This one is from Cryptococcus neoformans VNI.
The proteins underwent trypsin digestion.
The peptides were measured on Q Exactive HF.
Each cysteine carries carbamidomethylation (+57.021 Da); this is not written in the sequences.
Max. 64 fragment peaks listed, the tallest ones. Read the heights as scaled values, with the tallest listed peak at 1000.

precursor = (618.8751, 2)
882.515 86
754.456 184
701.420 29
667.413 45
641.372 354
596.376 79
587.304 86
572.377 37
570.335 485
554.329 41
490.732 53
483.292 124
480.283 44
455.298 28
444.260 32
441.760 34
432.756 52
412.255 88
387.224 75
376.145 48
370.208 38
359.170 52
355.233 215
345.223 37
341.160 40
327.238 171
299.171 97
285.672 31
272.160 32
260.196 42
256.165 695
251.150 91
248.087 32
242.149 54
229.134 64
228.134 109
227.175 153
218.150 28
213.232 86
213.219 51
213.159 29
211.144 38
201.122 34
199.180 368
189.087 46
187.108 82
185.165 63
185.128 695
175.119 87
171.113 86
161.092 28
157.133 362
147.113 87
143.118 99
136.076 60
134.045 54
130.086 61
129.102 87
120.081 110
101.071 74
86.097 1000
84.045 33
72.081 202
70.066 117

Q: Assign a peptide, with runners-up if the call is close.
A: ALAVQLAPQGIR
Match probability: 99%

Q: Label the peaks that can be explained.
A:
mz,ion
175.12,y1
345.22,y3
570.34,y5
641.37,y6
754.46,y7
882.52,y8
441.76,y8++
185.13,b2
256.17,b3
355.23,b4
483.29,b5
596.38,b6
667.41,b7
157.13,a2
327.24,a4
455.30,a5
143.12,int. AV-CO
171.11,int. AV
228.13,int. VQ
242.15,int. QL
299.17,int. AVQ
412.26,int. LAVQ
70.07,Imm-P
72.08,Imm-V
84.05,Imm-Q-NH3
86.10,Imm-L/I
101.07,Imm-Q